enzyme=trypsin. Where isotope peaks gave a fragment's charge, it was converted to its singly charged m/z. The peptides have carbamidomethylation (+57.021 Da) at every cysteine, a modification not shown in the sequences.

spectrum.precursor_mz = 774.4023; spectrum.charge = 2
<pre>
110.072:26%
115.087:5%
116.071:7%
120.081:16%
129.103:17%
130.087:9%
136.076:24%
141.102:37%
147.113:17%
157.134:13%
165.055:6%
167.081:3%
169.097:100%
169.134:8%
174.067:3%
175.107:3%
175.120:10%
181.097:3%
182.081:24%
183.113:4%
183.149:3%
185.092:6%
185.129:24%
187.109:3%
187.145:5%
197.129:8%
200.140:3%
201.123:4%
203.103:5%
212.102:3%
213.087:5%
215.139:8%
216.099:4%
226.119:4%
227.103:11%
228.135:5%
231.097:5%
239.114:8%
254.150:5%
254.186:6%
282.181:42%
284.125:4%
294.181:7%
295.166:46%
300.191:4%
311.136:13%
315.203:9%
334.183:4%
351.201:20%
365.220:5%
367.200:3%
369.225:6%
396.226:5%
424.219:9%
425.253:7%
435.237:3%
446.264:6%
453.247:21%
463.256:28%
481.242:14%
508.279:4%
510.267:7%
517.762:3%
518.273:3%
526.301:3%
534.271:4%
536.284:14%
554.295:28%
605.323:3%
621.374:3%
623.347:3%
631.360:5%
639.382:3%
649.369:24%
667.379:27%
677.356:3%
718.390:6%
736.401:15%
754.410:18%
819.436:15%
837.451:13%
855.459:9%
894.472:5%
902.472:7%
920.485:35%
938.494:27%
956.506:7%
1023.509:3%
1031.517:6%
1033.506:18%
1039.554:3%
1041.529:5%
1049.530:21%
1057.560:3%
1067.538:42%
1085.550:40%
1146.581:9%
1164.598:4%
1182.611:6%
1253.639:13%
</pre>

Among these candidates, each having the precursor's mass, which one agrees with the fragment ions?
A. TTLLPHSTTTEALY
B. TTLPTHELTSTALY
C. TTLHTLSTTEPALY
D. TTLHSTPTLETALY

Answer C: TTLHTLSTTEPALY.

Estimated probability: 99%
Peak annotations:
182.081 → y1
295.166 → y2
463.256 → y4
203.103 → b2
453.247 → b4
554.295 → b5
667.379 → b6
754.410 → b7
855.459 → b8
956.506 → b9
1085.550 → b10
1182.611 → b11
1253.639 → b12
185.092 → b2-H2O
435.237 → b4-H2O
536.284 → b5-H2O
649.369 → b6-H2O
736.401 → b7-H2O
837.451 → b8-H2O
938.494 → b9-H2O
1067.538 → b10-H2O
534.271 → b10-H2O++
1164.598 → b11-H2O
175.107 → a2
425.253 → a4
526.301 → a5
639.382 → a6
1057.560 → a10
141.102 → internal PA-CO
157.134 → internal AL-CO
169.097 → internal PA
183.113 → internal LS-H2O
185.129 → internal AL
187.145 → internal TL-CO
197.129 → internal TL-H2O
201.123 → internal LS
213.087 → internal TE-H2O
215.139 → internal TL
227.103 → internal EP
231.097 → internal TE
239.114 → internal HT
282.181 → internal PAL
110.072 → Imm-H
136.076 → Imm-Y